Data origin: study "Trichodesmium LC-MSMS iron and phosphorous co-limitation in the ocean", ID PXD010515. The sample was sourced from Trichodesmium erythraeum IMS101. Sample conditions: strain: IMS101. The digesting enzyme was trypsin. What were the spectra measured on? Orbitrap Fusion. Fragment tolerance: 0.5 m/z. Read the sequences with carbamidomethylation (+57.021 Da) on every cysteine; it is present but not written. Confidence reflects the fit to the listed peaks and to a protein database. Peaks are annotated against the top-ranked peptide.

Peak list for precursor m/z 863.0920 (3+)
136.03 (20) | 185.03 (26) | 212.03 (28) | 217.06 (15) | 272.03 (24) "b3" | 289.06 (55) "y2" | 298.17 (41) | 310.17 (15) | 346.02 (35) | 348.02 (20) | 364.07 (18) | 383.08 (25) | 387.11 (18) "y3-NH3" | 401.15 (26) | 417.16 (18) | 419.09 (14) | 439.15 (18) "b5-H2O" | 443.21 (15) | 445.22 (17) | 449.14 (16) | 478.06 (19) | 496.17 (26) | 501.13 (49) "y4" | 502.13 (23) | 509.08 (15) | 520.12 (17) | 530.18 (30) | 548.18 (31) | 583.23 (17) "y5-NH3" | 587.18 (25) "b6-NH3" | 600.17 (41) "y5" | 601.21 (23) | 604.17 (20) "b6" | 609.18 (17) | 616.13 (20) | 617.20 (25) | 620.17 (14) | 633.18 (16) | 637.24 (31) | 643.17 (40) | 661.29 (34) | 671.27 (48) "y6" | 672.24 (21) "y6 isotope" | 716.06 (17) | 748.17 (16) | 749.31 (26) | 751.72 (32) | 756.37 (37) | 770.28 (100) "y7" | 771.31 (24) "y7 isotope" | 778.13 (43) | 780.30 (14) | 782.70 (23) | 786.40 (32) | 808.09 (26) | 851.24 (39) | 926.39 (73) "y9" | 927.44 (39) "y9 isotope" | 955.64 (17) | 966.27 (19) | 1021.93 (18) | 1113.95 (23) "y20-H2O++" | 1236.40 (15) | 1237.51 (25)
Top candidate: AEAANFPFCTIEPNVGVVAVPDNR, 0.90
Formula: C114H175N31O36S; Calculated mass: 2586.2537 Da; Precursor error: +0.2 ppm; Share of listed intensity explained: 34%; Bond coverage: 8 of 23; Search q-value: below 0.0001; Protein's organism: Trichodesmium erythraeum; Measured neutral mass: 2586.254 Da; Residues the ladder does not order: A1-A3, A4-F6, P7-V15, G16-V17, P21-D22, N23-R24